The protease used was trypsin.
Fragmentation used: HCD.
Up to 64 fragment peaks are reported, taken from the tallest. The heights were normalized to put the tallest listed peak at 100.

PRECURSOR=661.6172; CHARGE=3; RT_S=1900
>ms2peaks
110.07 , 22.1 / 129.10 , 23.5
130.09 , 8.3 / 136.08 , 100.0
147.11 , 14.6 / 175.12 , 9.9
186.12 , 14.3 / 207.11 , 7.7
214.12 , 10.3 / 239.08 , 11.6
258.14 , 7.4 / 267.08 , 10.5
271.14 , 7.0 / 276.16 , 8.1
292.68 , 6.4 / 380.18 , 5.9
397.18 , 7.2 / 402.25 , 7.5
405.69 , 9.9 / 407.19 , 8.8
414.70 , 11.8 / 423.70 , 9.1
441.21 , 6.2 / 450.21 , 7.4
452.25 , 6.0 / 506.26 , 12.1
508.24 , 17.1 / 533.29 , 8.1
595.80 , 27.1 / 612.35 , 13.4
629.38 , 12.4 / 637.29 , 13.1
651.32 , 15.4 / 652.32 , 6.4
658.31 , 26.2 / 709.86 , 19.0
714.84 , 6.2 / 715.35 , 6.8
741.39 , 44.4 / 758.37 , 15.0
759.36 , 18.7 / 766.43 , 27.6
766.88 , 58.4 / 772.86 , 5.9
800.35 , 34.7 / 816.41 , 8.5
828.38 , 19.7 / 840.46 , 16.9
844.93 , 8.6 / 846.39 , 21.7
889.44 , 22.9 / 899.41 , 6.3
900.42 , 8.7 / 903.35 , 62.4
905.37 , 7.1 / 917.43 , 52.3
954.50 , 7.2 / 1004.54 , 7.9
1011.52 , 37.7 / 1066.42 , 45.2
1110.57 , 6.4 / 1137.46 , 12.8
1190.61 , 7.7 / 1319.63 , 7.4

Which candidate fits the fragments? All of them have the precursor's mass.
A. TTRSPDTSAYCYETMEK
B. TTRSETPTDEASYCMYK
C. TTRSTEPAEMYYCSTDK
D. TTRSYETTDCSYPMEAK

Answer: A

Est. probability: 99%
Assigned peaks: {"y1-H2O": 129.10, "y1-NH3": 130.09, "immonium Y": 136.08, "y1": 147.11, "internal YC-CO": 239.08, "y2-H2O": 258.14, "internal YC": 267.08, "y2": 276.16, "b7 2+": 380.18, "b8-H2O 2+": 414.70, "b8 2+": 423.70, "b9-H2O 2+": 450.21, "y4": 508.24, "y5": 637.29, "b6": 658.31, "b7": 759.36, "y6": 800.35, "b8-H2O": 828.38, "b8": 846.39, "a9": 889.44, "b9-H2O": 899.41, "b9": 917.43, "y8": 1066.42, "y9": 1137.46}